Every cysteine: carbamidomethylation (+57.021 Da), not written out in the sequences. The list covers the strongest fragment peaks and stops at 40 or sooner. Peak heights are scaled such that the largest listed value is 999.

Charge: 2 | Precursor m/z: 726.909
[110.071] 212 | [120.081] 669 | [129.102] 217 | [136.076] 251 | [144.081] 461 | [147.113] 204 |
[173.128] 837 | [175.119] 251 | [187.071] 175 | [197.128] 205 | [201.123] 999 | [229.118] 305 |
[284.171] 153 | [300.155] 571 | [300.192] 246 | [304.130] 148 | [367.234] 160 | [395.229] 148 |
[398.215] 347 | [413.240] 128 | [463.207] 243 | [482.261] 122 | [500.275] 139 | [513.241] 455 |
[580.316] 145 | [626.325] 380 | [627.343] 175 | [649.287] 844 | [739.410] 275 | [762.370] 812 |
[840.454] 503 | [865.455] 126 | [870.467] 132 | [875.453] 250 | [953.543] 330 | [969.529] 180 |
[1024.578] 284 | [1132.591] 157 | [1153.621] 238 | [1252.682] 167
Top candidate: SIVEALTLLN(deam)NHK
Reliability: probable, 95%
Alternatives: none
PTMs: deamidation on N10; Theoretical neutral mass: 1451.7984 Da; Bonds covered: 11 of 12; Order taken from the database: S1-I2
Fragment matches:
201.12 → b(2)
173.13 → a(2)
300.16 → internal-VEA
840.45 → y(7)
513.24 → y(4)
626.33 → y(5)
398.22 → y(3)
953.54 → y(8)
229.12 → internal-VE
1024.58 → y(9)
739.41 → y(6)
300.19 → b(3)
1153.62 → y(10)
129.10 → y(1)-H2O
110.07 → imm H
147.11 → y(1)
1252.68 → y(11)
284.17 → y(2)
500.28 → b(5)
413.24 → internal-IVEA
482.26 → b(5)-H2O

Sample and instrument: Sample from Homo sapiens. Sample details: run type: fraction series; strain: Hep3B; material: cells; health: hepatocellular carcinoma; method: Q Exactive, data-dependent LC-MS/MS; fraction: fraction 12. Fragmentation by HCD.